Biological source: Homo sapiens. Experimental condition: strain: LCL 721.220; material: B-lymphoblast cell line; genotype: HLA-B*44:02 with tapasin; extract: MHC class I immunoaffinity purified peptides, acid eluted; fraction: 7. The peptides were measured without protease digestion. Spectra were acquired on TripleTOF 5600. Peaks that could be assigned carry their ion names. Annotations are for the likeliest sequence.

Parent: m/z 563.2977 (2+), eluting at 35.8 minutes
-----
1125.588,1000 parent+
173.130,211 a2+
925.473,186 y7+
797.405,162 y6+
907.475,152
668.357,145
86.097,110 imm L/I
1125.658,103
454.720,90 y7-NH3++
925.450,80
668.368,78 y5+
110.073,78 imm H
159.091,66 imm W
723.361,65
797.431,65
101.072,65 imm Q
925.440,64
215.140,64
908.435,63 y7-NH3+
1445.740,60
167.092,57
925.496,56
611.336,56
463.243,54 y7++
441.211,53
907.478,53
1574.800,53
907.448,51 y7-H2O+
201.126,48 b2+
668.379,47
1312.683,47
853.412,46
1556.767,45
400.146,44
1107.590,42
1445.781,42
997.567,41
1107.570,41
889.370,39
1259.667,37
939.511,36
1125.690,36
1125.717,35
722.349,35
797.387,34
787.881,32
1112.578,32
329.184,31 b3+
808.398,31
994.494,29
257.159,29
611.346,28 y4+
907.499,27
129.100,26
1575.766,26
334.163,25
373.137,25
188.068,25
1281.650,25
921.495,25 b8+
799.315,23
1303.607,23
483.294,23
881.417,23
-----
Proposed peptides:
#1 SLQEGHRLW: 99%
PTMs: none | Theoretical neutral mass: 1124.5727 Da | Matched intensity: 52% | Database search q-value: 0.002 | Precursor neutral mass: 1124.581 Da | Order not shown by the fragments: S1-L2, H6-L8